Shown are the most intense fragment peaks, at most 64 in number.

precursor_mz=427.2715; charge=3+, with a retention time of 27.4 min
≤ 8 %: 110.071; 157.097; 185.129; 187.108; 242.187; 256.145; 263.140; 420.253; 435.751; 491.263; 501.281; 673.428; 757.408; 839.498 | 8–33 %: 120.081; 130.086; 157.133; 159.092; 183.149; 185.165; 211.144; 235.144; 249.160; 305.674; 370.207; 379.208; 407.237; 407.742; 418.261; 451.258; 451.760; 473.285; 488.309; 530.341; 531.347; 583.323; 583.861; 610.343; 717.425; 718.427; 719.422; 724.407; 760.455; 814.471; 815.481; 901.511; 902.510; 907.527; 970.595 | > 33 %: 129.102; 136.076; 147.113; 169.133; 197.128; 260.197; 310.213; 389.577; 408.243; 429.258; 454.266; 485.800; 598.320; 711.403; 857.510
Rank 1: IPVLPSGKLDIK
Match confidence: very strong
Molecular formula: C60H106N14O16 | Calculated mass: 1278.7911 Da | Precursor error: +1.2 ppm | Intensity explained: 45% | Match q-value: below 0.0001 | Protein match: AMP-dependent synthetase and ligase (Amuc_1720, B2UMI2) | Residues: 693-704 | Neutral mass: 1278.793 Da | Order taken from the database: G7-K8, L9-D10
Interpreted peaks: 147.11 y1, 260.20 y2, 488.31 y4, 673.43 y6, 760.46 y7, 857.51 y8, 429.26 y8^2+, 970.60 y9, 485.80 y9^2+, 583.86 y11^2+, 389.58 y11^3+, 211.14 b2, 310.21 b3, 129.10 y1-18, 130.09 y1-17, 242.19 y2-18, 839.50 y8-18, 420.25 y8-18^2+, 183.15 a2, 370.21 int PSGK, 598.32 int PSGKLD

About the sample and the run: This one is from Akkermansia muciniphila ATCC BAA-835. Sample conditions: strain: MucT (ATCC BAA-835); material: cells; medium: basal medium; treatment: vehicle control; time: 21 h. The peptides come from proteins digested with trypsin. Acquisition: HCD on Orbitrap Exploris 480.